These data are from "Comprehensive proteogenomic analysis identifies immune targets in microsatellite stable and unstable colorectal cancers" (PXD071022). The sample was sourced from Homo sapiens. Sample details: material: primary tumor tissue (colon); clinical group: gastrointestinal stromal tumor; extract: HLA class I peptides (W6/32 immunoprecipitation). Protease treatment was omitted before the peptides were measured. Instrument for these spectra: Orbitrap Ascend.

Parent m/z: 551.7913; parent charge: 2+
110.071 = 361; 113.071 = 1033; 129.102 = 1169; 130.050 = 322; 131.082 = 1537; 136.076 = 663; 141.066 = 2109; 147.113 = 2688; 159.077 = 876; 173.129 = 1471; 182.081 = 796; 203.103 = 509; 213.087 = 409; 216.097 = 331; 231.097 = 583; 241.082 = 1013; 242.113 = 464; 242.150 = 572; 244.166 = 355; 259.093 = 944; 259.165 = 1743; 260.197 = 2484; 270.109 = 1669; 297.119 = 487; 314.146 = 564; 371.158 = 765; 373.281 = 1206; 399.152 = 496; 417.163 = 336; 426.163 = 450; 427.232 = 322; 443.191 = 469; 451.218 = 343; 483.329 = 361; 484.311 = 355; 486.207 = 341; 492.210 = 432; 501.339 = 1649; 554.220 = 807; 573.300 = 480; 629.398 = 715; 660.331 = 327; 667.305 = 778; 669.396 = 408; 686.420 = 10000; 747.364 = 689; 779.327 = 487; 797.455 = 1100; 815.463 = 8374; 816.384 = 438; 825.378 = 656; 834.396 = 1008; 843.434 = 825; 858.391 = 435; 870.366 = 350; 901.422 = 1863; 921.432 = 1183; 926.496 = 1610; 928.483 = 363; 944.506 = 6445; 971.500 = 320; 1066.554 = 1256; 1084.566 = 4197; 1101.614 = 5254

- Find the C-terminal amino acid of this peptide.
  Lysine, i.e. K.

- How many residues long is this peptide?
  Residue count: 10.

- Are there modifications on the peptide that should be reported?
  Negative.

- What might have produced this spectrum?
  - GTEEGQQILK [0.99]

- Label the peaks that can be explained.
  - 129.10: y1-H2O
- 131.08: a2
- 141.07: b2-H2O
- 147.11: y1
- 159.08: b2
- 203.10: internal TE-CO
- 213.09: internal TE-H2O
- 231.10: internal TE
- 241.08: internal EE-H2O
- 242.15: internal QI
- 259.09: internal EE
- 260.20: y2
- 270.11: b3-H2O
- 314.15: internal GQQ
- 373.28: y3
- 399.15: b4-H2O
- 417.16: b4
- 427.23: internal GQQI
- 443.19: internal EGQQ
- 483.33: y4-H2O
- 484.31: y4-NH3
- 501.34: y4
- 629.40: y5
- 669.40: y6-NH3
- 686.42: y6
- 797.46: y7-H2O
- 815.46: y7
- 825.38: b8-H2O
- 926.50: y8-H2O
- 944.51: y8

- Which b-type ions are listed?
  b2 and b4.

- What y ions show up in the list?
  y1, y2, y3, y4, y5, y6, y7 and y8.